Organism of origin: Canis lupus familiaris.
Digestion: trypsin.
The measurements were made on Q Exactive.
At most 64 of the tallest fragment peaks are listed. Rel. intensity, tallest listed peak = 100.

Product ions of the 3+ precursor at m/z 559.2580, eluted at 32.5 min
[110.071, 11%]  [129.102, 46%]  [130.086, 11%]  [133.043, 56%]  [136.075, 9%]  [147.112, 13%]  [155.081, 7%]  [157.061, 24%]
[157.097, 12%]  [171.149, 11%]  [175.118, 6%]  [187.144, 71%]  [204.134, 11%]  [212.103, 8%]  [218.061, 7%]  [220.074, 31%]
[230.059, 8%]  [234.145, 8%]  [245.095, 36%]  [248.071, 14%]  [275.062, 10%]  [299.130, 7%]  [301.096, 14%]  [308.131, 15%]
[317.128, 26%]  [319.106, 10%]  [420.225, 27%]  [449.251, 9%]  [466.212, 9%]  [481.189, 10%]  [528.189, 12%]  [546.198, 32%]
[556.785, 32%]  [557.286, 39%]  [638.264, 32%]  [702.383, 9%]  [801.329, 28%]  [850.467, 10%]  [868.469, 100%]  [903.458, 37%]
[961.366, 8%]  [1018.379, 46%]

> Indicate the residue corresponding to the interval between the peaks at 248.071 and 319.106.
The two peaks differ by 71.035; this matches alanine (A), residue mass 71.037.

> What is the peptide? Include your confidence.
C[Carbamidomethyl]SATGSPM[Oxidation]PTIHWSK
Chance of being right: 99%

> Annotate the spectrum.
110.071,Imm-H
129.102,y1-H2O
130.086,y1-NH3
133.043,a1
147.112,y1
220.074,a2
230.059,b2-H2O
234.145,y2
245.095,int. PM[Oxidation]
248.071,b2
301.096,b3-H2O
319.106,b3
420.225,y3
449.251,int. PTIH
546.198,b6-H2O
556.785,y9++
557.286,y4
850.467,y7-H2O
868.469,y7

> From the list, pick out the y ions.
y1, y2, y3, y4, y7 and y9.

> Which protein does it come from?
Basement membrane-specific heparan sulfate proteoglycan core protein (HSPG2, A0A8C0RAX9), residues 3184 to 3198; number of other genes with the same peptide: 1.

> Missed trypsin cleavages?
No missed cleavages.

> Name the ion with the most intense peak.
Ion y7 is the peak at m/z 868.469: the last 7 residues (PTIHWSK), charge 1+.